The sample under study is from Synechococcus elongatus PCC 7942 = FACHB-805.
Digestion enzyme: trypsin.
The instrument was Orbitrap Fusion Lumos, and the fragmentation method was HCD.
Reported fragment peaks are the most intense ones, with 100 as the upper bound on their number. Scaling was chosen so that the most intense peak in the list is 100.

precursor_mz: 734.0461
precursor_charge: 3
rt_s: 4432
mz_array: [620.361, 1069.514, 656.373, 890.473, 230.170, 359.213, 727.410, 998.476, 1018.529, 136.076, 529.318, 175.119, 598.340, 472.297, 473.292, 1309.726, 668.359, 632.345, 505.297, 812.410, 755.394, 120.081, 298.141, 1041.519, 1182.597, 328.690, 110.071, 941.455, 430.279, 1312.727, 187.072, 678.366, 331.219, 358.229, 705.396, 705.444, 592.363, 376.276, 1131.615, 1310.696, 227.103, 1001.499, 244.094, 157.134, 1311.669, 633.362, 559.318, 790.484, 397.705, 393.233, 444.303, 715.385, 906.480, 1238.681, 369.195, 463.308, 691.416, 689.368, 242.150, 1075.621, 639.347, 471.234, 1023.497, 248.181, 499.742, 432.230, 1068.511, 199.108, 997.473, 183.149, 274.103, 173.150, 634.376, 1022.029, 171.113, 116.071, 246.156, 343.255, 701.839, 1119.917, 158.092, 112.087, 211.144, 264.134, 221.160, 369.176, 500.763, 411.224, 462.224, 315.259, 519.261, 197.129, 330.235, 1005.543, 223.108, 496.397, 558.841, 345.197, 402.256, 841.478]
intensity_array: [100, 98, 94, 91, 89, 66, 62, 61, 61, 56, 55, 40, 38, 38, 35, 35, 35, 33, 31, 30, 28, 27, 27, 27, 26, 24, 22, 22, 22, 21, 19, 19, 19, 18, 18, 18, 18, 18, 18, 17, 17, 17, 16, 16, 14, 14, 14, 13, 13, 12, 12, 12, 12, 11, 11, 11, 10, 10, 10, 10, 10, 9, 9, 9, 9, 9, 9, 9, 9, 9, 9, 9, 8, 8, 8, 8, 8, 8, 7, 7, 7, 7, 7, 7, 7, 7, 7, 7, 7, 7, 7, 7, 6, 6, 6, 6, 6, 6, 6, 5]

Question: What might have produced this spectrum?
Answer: [TMT6plex]-QFYSGEGAIQYAPEAIAR
Probability: 0.99

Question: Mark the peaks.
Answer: 112.09 = immonium R-NH3, 120.08 = immonium F, 136.08 = immonium Y, 158.09 = y1-NH3, 175.12 = y1, 187.07 = int. GE, 199.11 = int. PE-CO, 227.10 = int. PE, 230.17 = intact tag, 242.15 = int. IQ, 244.09 = int. GEG, 246.16 = y2, 274.10 = int. SGE, 298.14 = int. APE, 328.69 = y6++, 330.24 = a1, 358.23 = b1, 369.18 = int. APEA, 411.22 = int. PEAI, 430.28 = y4, 500.76 = y9-H2O++, 505.30 = b2, 559.32 = y5, 639.35 = y6-NH3, 656.37 = y6, 668.36 = b3, 727.41 = y7, 755.39 = b4, 812.41 = b5, 890.47 = y8, 941.46 = b6, 998.48 = b7, 1001.50 = y9-NH3, 1018.53 = y9, 1041.52 = a8, 1069.51 = b8, 1131.62 = y10, 1182.60 = b9

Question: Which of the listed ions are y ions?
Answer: y1, y2, y4, y5, y6, y7, y8, y9 and y10.

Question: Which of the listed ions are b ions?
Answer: b1, b2, b3, b4, b5, b6, b7, b8 and b9.

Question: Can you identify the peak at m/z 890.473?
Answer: m/z 890.473 corresponds to y8, i.e. the last 8 residues (YAPEAIAR), charge 1+.